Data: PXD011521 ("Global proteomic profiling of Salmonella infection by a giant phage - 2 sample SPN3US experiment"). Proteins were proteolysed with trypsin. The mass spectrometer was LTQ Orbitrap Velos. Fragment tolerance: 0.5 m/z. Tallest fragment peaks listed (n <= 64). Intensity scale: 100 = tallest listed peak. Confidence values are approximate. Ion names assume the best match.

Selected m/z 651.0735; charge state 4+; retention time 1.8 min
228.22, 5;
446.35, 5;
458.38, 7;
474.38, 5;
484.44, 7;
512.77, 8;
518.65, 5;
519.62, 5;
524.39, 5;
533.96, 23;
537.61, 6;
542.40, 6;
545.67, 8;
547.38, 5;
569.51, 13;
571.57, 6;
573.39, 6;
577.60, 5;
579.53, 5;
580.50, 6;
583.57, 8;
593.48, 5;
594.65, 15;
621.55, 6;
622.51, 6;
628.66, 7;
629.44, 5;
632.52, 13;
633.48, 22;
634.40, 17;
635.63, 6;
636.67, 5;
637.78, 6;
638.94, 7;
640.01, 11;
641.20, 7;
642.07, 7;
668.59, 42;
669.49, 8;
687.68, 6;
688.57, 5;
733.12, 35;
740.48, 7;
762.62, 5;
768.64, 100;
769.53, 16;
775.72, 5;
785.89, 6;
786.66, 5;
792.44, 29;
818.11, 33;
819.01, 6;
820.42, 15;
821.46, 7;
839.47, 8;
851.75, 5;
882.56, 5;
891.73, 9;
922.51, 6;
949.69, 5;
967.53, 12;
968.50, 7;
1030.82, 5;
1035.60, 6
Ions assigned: [(228.22, "b2"), (533.96, "b10++"), (542.40, "b6"), (569.51, "b11++"), (594.65, "y15+++"), (640.01, "y10++"), (668.59, "y11++"), (733.12, "y12++"), (768.64, "y13++ or y20+++"), (792.44, "y21+++ or a8"), (818.11, "y14++"), (820.42, "b8"), (821.46, "b8 13C"), (891.73, "y15++"), (967.53, "b9"), (968.50, "b9 13C")]
Putative IDs:
#1 NIAGSVYDFVAEGIEEQAEYLKR | 99%
Mods: none; Precursor error: -4.2 ppm; Backbone bonds with an ion: 8 of 22; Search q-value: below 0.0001